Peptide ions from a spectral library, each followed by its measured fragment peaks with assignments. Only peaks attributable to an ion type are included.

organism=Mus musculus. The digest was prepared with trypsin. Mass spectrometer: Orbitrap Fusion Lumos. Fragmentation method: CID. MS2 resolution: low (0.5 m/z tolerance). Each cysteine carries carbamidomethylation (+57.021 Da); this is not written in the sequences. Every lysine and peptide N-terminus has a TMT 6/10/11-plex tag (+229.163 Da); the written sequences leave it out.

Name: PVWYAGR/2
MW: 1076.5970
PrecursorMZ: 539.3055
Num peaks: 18
175.05 119 y1
286.10 118 y3-NH3
376.19 407 y6^2
398.29 157 a2
426.22 370 b2
466.09 205 y4
530.37 999 p-H2O^2
584.35 135 a3
612.33 454 b3
635.19 89 y5-NH3
652.27 334 y5
747.42 88 a4
751.32 195 y6
775.35 463 b4
846.39 525 b5
847.38 116 b5 isotope
903.44 526 b6
904.51 102 b6 isotope
Assignment confidence: 0.98

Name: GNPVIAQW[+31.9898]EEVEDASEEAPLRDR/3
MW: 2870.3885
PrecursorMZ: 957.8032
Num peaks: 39
364.26 177 y6^2
401.24 82 b2
428.79 122 y7^2
572.45 999 y10^2
597.28 227 b4
598.32 77 b4 isotope
629.90 150 y11^2
639.39 87 y5-NH3
710.42 309 b5
711.49 112 b5 isotope
743.87 180 y13^2
781.44 150 b6
782.53 89 b6 isotope
808.88 172 y14^2
839.39 72 y7-NH3
856.43 53 y7
909.38 155 b7
910.41 67 b7 isotope
934.90 98 b15-H2O^2
943.99 108 b15^2
968.51 72 y8-NH3
1081.74 132 y18^2
1127.48 84 b8
1128.52 56 b8 isotope
1138.23 148 y19^2
1143.55 75 y10
1144.50 65 y10 isotope
1236.40 457 y21^2
1256.61 106 b9
1257.61 86 b9 isotope
1291.81 53 b21^2
1293.55 104 y22^2
1349.38 740 b22^2
1385.58 100 b10
1386.60 93 b10 isotope
1613.70 115 b12
1614.71 54 b12 isotope
1728.74 294 b13
1729.74 351 b13 isotope
Assignment confidence: 0.90

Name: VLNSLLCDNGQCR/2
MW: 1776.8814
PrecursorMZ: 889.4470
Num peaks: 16
301.24 120 a1
329.18 239 b1
442.31 168 b2
556.45 199 b3
617.27 174 y5-NH3
634.26 999 y5
643.41 291 b4
749.38 138 y6
756.47 243 b5
909.30 151 y7
1022.45 229 y8
1029.59 133 b7
1135.46 167 y9
1144.59 611 b8
1336.51 167 y11
1449.59 165 y12
Assignment confidence: 0.99

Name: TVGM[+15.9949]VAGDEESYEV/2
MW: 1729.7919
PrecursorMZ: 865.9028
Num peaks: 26
410.11 83 y3
430.26 189 b2
626.15 76 y5
634.33 251 b4
786.41 80 b6-H2O
804.42 577 b6
805.34 118 b6 isotope
927.39 186 y8
976.47 345 b8
977.52 67 b8 isotope
980.38 102 y9-H2O
981.44 54 y9-H2O isotope
998.31 303 y9
999.39 80 y9 isotope
1097.53 116 y10
1105.48 393 b9
1234.56 882 b10
1235.56 168 b10 isotope
1301.45 123 y12
1303.55 465 b11-H2O
1304.55 120 b11-H2O isotope
1321.60 571 b11
1322.59 101 b11 isotope
1400.49 52 y13
1484.69 999 b12
1485.73 104 b12 isotope
Assignment confidence: 0.99